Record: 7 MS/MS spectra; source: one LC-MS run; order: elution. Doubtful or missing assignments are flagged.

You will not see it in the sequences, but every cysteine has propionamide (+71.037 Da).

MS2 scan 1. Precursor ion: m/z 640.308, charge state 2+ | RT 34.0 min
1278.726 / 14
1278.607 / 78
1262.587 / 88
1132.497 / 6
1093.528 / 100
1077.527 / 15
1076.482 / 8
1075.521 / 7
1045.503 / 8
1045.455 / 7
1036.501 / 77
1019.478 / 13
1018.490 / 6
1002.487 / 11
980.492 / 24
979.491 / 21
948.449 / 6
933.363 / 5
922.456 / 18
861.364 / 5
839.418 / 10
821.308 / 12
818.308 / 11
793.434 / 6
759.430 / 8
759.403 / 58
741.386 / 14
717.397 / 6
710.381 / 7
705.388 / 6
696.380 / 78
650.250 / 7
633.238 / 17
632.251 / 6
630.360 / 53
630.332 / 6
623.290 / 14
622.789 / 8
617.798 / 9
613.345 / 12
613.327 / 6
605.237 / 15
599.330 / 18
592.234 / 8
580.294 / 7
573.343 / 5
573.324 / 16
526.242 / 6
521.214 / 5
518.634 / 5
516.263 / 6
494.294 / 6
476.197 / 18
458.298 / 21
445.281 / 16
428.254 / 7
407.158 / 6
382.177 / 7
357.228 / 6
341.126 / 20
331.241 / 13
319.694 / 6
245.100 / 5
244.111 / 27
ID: WGGGYEGQNLAK, near certain, 99%
PTMs: none | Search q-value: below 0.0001 | Source protein: Diacylglycerol kinase alpha (DGKA, P23743) | Taxon: Homo sapiens | Neutral mass: 1278.601 Da
Marked peaks: 244.111 is b2; 331.241 is y3; 407.158 is int(GGYE); 428.254 is y4-NH3; 445.281 is y4; 521.214 is b5; 573.343 is y5; 613.327 is y6-NH3; 630.360 is y6; 632.251 is b6-H2O; 650.250 is b6; 741.386 is y7-H2O; 759.403 is y7; 818.308 is b8-NH3; 922.456 is y8; 979.491 is y9; 980.492 is y9 iso1; 1018.490 is y10-H2O; 1019.478 is y10-NH3; 1036.501 is y10; 1045.455 is b10-NH3; 1075.521 is y11-H2O; 1076.482 is y11-NH3; 1093.528 is y11

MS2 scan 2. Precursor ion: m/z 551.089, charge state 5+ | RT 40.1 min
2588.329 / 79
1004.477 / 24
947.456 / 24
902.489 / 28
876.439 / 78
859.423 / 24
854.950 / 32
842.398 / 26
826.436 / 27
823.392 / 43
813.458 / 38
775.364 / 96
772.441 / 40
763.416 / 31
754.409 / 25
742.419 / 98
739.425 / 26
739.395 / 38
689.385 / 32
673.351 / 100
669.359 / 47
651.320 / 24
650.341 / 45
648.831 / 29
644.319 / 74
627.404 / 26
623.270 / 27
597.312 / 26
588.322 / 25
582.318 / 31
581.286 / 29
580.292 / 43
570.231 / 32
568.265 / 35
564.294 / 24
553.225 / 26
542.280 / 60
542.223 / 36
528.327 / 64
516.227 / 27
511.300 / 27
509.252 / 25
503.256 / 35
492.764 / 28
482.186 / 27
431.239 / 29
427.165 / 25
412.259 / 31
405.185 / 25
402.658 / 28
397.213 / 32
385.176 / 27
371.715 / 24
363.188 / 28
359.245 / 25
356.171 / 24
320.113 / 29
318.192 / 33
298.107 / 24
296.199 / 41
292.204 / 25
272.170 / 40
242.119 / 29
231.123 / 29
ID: QIHFAAVSCGLNKPGTENADVQKPR, very likely, 90%
PTMs: only the fixed ones | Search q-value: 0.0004 | Source protein: Inactive phospholipase C-like protein 2 (PLCL2, Q9UPR0) | Taxon: Homo sapiens | Neutral mass: 2750.409 Da
Marked peaks: 272.170 is y2; 356.171 is int(HFA); 371.715 is y6^2+; 509.252 is b4-NH3; 511.300 is y4-NH3; 528.327 is y4; 580.292 is b5-NH3; 597.312 is b5; 627.404 is y5; 650.341 is b6-H2O; 651.320 is b6-NH3; 742.419 is y6; 813.458 is y7

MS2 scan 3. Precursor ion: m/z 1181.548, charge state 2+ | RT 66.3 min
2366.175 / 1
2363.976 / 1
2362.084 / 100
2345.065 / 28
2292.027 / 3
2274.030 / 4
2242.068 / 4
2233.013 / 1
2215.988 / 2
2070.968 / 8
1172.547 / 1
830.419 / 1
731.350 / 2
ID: QYPWGVVQVENENHCDFVK, toss-up, 60%
Neutral mass: 2361.081 Da
Marked peaks: 731.350 is b6; 830.419 is b7; 1172.547 is precursor-H2O^2+; 2070.968 is y17; 2215.988 is b18; 2362.084 is precursor

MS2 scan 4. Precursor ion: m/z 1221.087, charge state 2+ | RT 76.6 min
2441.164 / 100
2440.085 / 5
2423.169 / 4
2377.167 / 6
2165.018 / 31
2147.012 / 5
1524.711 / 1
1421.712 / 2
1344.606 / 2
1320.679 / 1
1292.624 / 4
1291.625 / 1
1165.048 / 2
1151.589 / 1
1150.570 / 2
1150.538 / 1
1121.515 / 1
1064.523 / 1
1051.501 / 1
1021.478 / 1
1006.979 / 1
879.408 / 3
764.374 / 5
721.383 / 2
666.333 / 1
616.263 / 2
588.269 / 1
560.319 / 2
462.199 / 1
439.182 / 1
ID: IYPEEM[Oxidation]IQTGISAIDGM[Oxidation]NSIAR, very likely, 90%
PTMs: oxidation on M6 and oxidation on M17 | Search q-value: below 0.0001 | Source protein: V-type proton ATPase subunit B, brain isoform (ATP6V1B2, P21281) | Taxon: Homo sapiens | Neutral mass: 2440.159 Da
Marked peaks: 560.319 is y5; 616.263 is int(PEEM[Oxidation]I); 764.374 is y7; 879.408 is y8; 1121.515 is b9; 1150.538 is y11; 1291.625 is b11; 1320.679 is y13; 1421.712 is y14; 2147.012 is y20-H2O; 2165.018 is y20; 2441.164 is precursor

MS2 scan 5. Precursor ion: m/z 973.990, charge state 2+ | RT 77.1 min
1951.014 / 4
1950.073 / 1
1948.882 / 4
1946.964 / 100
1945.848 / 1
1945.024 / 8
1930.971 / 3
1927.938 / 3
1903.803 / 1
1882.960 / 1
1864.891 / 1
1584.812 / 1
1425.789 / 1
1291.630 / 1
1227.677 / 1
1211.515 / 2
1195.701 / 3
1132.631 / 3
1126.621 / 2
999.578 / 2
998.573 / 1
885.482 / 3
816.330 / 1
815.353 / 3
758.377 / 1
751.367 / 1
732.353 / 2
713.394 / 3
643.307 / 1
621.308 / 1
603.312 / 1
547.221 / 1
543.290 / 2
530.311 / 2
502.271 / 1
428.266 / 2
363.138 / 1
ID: ACGDSTLTQITAGLDPVGR picked at isotope +1, very likely, 90%
PTMs: only the fixed ones | Neutral mass: 1945.965 Da (M+1 peak)
Marked peaks: 428.266 is y4; 543.290 is y5; 713.394 is y7; 885.482 is y9; 998.573 is y10; 999.578 is y10 iso1; 1126.621 is y11; 1227.677 is y12

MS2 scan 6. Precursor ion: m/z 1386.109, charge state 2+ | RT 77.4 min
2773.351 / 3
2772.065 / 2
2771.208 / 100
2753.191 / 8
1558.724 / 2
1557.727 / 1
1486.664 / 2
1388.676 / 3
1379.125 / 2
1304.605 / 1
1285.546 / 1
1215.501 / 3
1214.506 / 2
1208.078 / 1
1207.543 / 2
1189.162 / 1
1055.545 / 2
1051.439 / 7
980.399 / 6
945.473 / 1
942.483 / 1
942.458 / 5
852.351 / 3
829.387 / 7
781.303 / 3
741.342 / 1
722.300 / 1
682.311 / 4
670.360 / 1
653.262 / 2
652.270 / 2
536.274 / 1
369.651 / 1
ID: MVEYEEAQAYADDNSLLFM[Oxidation]ETSAK, very likely, 90%
PTMs: oxidation on M19 | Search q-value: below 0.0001 | Source protein: Ras-related protein Rab-5B (RAB5B, P61020) | Taxon: Homo sapiens | Neutral mass: 2770.203 Da
Marked peaks: 652.270 is b5; 682.311 is y6; 781.303 is b6; 829.387 is y7; 852.351 is b7; 942.458 is y8; 980.399 is b8; 1051.439 is b9; 1055.545 is y9; 1214.506 is b10; 1285.546 is b11; 1486.664 is y13; 1557.727 is y14; 1558.724 is y14 iso1; 2771.208 is precursor

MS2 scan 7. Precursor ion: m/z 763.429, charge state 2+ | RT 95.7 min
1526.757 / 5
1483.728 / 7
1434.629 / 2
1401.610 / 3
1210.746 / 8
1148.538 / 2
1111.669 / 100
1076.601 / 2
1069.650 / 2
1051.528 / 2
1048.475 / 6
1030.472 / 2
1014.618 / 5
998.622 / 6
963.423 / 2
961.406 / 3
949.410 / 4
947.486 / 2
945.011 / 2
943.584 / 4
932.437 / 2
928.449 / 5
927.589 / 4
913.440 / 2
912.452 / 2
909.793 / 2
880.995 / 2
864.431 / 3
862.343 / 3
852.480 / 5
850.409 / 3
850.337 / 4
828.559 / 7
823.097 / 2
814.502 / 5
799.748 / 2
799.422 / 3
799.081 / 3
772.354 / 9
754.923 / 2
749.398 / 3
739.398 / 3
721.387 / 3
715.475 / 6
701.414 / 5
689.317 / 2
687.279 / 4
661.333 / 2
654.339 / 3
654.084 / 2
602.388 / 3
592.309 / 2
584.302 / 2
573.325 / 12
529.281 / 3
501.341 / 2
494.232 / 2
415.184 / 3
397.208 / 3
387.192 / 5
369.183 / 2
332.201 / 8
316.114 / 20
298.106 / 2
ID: GEEVPADILTQILK, near certain, 99%
PTMs: none | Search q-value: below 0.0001 | Source protein: Cholesterol 24-hydroxylase (CYP46A1, Q9Y6A2) | Taxon: Homo sapiens | Neutral mass: 1524.843 Da
Marked peaks: 298.106 is b3-H2O; 316.114 is b3; 387.192 is a4; 397.208 is int(EVPA); 415.184 is b4; 494.232 is b5-H2O; 501.341 is y4; 602.388 is y5; 715.475 is y6; 754.923 is precursor-NH3^2+; 828.559 is y7; 943.584 is y8; 1014.618 is y9; 1111.669 is y10; 1210.746 is y11

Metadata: Sample source (organism): Homo sapiens. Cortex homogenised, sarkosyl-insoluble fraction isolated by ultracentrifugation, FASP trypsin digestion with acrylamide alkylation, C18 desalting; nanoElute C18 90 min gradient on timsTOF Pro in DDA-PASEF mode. Recorded for this sample: material: cerebral cortex; clinical group: chronic traumatic encephalopathy; extract: sarkosyl-insoluble fraction. Cleavage enzyme: trypsin. Tandem mass spectra were obtained on timsTOF Pro.